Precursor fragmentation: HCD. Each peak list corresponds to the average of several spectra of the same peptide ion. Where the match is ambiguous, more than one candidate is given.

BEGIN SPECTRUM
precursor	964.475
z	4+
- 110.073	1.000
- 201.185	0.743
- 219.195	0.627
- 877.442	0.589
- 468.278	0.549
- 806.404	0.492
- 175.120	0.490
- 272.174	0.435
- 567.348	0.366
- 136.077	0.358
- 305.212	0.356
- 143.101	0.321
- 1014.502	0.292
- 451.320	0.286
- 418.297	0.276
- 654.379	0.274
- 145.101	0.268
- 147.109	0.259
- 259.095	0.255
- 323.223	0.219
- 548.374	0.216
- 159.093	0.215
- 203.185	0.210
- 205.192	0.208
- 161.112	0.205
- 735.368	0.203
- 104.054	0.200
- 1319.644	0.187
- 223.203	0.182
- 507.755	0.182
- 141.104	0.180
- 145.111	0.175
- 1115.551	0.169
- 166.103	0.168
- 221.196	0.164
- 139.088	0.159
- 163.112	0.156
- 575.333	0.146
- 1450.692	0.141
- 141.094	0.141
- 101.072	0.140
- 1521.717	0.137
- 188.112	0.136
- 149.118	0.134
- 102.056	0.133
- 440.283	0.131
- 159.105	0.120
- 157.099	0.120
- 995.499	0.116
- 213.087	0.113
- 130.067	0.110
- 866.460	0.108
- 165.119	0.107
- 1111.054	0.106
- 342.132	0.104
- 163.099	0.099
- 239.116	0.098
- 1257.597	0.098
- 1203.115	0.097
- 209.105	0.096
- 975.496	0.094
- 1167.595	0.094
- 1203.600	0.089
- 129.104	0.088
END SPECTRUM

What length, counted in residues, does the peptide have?
A total of 29 residues.

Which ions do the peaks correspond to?
110.073 immonium H, 877.442 y8, 468.278 b1, 806.404 y7, 175.120 y1, 567.348 b2, 136.077 immonium Y, 305.212 tag ion, 1014.502 y9, 654.379 b3, 735.368 y6, 104.054 immonium M, 1319.644 y12, 507.755 y9 2+, 1115.551 y10, 575.333 y5, 1450.692 y13, 1521.717 y14, 102.056 immonium E, 440.283 a1, 995.499 b6, 213.087 int PD, 866.460 b5, 1111.054 b14 2+, 342.132 int PDE, 239.116 int TH, 1257.597 b8, 1203.115 b16 2+, 209.105 int HA, 975.496 b11 2+, 1167.595 b15 2+, 1203.600 b16 2+ isotope

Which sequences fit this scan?
[iTRAQ8plex]-YVSPDEFDEMK[iTRAQ8plex]AEALAMGFTHAAC[Carbamidomethyl]GPFVR (0.99)

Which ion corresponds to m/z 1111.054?
m/z 1111.054, ion b14 2+, the first 14 residues (YVSPDEFDEMKAEA), charge 2+.